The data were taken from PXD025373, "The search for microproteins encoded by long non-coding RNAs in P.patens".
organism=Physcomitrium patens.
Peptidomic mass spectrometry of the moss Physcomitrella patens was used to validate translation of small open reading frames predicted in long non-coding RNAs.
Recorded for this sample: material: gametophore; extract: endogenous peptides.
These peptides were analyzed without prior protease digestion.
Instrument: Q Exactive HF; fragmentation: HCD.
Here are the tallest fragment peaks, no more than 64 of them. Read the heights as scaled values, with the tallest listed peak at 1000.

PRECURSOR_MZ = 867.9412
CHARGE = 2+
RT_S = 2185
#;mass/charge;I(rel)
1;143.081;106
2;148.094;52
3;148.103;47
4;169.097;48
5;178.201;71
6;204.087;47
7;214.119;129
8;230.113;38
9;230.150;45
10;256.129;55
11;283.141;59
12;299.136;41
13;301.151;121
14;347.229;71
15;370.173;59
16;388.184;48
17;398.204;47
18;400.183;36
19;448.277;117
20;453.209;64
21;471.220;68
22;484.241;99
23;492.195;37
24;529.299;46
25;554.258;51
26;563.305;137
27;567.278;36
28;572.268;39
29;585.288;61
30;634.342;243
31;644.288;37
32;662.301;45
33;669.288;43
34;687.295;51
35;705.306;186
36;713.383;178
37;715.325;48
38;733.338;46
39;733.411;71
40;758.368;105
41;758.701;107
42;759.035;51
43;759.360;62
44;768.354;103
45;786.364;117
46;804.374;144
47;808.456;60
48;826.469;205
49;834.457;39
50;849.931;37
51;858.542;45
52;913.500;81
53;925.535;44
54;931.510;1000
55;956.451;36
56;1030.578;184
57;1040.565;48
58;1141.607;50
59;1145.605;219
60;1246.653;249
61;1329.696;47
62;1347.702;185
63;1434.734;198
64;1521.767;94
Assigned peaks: 347.229 -> y3 | 448.277 -> y4 | 563.305 -> y5 | 634.342 -> y6 | 733.411 -> y7 | 834.457 -> y8 | 931.510 -> y9 | 1030.578 -> y10 | 1145.605 -> y11 | 1246.653 -> y12 | 1347.702 -> y13 | 1434.734 -> y14 | 1521.767 -> y15 | 143.081 -> b2 | 214.119 -> b3 | 301.151 -> b4 | 388.184 -> b5 | 705.306 -> b8 | 804.374 -> b9 | 913.500 -> y9-H2O | 1329.696 -> y13-H2O | 283.141 -> b4-H2O | 370.173 -> b5-H2O | 471.220 -> b6-H2O | 572.268 -> b7-H2O | 687.295 -> b8-H2O | 786.364 -> b9-H2O | 230.113 -> int AAS | 230.150 -> int TK | 484.241 -> int PTVAD | 585.288 -> int PTVADT
Ranking:
- AAASSTTDVPTVADTKLS (prob. 99%)
Formula: C72H123N19O30
Theoretical neutral mass: 1733.8683 Da
Error: -0.3 ppm
Explained intensity: 68%
Bonds covered: 14 of 17
Species: Physcomitrium patens